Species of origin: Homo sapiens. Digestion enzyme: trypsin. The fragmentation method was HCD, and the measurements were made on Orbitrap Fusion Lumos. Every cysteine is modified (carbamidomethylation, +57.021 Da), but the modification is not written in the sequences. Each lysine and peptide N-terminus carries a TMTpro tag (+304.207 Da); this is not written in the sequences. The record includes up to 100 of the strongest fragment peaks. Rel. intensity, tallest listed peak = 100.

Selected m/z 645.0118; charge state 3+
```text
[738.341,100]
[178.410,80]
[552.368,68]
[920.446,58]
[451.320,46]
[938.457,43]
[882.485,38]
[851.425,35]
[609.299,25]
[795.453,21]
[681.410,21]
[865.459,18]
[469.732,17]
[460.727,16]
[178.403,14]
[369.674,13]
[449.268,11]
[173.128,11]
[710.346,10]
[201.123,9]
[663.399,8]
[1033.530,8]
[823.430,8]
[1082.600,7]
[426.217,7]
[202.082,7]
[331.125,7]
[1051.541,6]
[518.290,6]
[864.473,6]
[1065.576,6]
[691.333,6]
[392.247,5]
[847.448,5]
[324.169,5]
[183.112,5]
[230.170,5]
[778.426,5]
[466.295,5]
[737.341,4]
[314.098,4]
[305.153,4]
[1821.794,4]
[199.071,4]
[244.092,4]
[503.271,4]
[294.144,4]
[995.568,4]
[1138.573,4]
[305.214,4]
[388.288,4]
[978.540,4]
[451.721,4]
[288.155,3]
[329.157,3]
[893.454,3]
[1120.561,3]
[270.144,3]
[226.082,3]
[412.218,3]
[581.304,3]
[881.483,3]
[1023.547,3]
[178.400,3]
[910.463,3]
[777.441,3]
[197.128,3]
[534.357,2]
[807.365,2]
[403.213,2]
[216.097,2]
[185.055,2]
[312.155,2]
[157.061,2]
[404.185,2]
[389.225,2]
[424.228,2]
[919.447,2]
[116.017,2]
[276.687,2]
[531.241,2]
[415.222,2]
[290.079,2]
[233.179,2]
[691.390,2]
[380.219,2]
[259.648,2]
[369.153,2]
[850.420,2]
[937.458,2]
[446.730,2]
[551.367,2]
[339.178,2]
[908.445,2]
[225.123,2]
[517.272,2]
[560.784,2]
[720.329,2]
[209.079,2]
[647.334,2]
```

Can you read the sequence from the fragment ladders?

Neutral precursor mass: 1932.014 Da, from m/z 645.0118 at charge 3+.

y series (read from the C-terminus; start 19.018, water plus a proton):
y1 451.320: +432.302 = K(+304.21)
y2 552.368: +101.048 = T
y3 681.410: +129.042 = E
y4 795.453: +114.043 = N
y5 882.485: +87.032 = S
y6 995.568: +113.083 = L/I
y7 1082.600: +87.032 = S
Subtract the last y ion from the whole peptide (MH+): 850.42 = a gap of unknown composition

b-ion ladder, read starting at the N-terminus, from a single proton (1.007):
b1 392.247: +391.240 = S with the terminal +304.21
b2 449.268: +57.021 = G
b3 609.299: +160.031 = C(+57.02)
b4 738.341: +129.042 = E
b5 851.425: +113.084 = L/I
b6 938.457: +87.032 = S
b7 1051.541: +113.084 = L/I
b8 1138.573: +87.032 = S

The spectrum matches SGCEISISNETK, whose calculated mass is 1932.012 Da. The masses do not tell L from I, so that choice is not read from the ladders.

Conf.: confident
Peak identities: {"173.128": "IS-CO internal", "183.112": "IS-H2O internal", "201.123": "IS internal", "202.082": "SN internal", "216.097": "NE-CO internal", "226.082": "NE-H2O internal", "244.092": "NE internal", "270.144": "SIS-H2O internal", "276.687": "y2++", "288.155": "SIS internal", "290.079": "CE internal", "305.214": "whole tag", "331.125": "SNE internal", "389.225": "y4-H2O++", "392.247": "b1", "449.268": "b2", "451.320": "y1", "534.357": "y2-H2O", "552.368": "y2", "581.304": "a3", "609.299": "b3", "663.399": "y3-H2O", "681.410": "y3", "710.346": "a4", "720.329": "b4-H2O", "738.341": "b4", "777.441": "y4-H2O", "778.426": "y4-NH3", "795.453": "y4", "823.430": "a5", "851.425": "b5", "864.473": "y5-H2O", "865.459": "y5-NH3", "882.485": "y5", "910.463": "a6", "920.446": "b6-H2O", "938.457": "b6", "978.540": "y6-NH3", "995.568": "y6", "1023.547": "a7", "1033.530": "b7-H2O", "1051.541": "b7", "1065.576": "y7-NH3", "1082.600": "y7", "1120.561": "b8-H2O", "1138.573": "b8"}